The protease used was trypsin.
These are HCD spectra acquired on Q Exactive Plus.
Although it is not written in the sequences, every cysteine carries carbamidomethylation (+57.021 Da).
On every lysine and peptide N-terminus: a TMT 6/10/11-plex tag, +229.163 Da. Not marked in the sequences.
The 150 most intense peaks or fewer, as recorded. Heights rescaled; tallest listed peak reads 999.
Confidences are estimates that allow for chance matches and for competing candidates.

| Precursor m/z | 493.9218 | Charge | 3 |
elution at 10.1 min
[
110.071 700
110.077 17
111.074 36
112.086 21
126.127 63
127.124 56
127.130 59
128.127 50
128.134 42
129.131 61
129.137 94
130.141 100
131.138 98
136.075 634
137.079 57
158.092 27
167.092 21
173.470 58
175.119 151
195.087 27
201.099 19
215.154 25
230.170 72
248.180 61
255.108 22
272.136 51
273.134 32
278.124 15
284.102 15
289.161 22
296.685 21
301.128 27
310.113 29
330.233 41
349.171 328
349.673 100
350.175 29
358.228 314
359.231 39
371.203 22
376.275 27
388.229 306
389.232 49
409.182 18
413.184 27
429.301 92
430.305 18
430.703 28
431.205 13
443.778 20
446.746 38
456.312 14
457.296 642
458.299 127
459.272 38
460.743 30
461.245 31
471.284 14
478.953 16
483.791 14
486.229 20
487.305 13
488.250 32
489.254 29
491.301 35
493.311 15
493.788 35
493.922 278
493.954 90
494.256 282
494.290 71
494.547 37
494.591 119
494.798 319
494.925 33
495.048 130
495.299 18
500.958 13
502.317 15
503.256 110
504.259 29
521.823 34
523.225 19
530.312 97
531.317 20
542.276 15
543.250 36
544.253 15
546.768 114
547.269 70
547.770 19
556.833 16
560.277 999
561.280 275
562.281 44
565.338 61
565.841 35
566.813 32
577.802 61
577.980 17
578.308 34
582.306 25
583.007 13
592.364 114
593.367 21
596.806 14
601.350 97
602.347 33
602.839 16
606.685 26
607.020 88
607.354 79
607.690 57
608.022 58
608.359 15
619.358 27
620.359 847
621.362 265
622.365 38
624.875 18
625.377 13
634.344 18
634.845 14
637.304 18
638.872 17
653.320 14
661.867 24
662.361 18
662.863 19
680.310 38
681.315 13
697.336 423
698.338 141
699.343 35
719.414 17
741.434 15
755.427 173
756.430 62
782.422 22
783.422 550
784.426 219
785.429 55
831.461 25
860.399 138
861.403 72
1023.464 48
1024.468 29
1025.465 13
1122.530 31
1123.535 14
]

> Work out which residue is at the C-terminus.
Arginine, R.

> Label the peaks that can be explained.
175.119	y1
289.161	y2
388.229	y3
503.256	y4
560.277	y5
697.336	y6
349.171	y6++
860.399	y7
430.703	y7++
1023.464	y8
1122.530	y9
358.228	b1
457.296	b2
620.359	b3
783.422	b4
460.743	b5++
546.768	b7++
653.320	b9++
158.092	y1-NH3
272.136	y2-NH3
371.203	y3-NH3
486.229	y4-NH3
543.250	y5-NH3
680.310	y6-NH3
330.233	a1
429.301	a2
592.364	a3
755.427	a4
488.250	precursor-NH3+++
493.922	precursor+++
167.092	int HG-CO
195.087	int HG
273.134	int YH-CO
301.128	int YH
310.113	int HGD
409.182	int HGDV
110.071	H immonium
112.086	R-NH3 immonium
136.075	Y immonium
230.170	intact tag
126.127	reporter
127.124	reporter
127.130	reporter
128.127	reporter
128.134	reporter
129.131	reporter
129.137	reporter
130.141	reporter
131.138	reporter
111.074	H immonium M+1
137.079	Y immonium M+1
349.673	y6++ M+1
350.175	y6++ M+2
359.231	b1 M+1
389.232	y3 M+1
430.305	a2 M+1
431.205	y7++ M+1
458.299	b2 M+1
461.245	b5++ M+1
494.256	precursor+++ M+1
494.591	precursor+++ M+2
494.925	precursor+++ M+3
504.259	y4 M+1
544.253	y5-NH3 M+1
547.269	b7++ M+1
547.770	b7++ M+2
561.280	y5 M+1
562.281	y5 M+2
593.367	a3 M+1
621.362	b3 M+1
622.365	b3 M+2
681.315	y6-NH3 M+1
698.338	y6 M+1
699.343	y6 M+2
756.430	a4 M+1
784.426	b4 M+1
785.429	b4 M+2
861.403	y7 M+1
1024.468	y8 M+1
1025.465	y8 M+2
1123.535	y9 M+1

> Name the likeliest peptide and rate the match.
QVYYHGDVNR (confident, 99%)

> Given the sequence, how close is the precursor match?
Error -2.3 ppm vs. calculated m/z 493.9229.

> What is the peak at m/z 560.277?
m/z 560.277, ion y5, the last 5 residues (GDVNR), charge 1+.

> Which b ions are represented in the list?
b1, b2, b3, b4, b5, b7 and b9.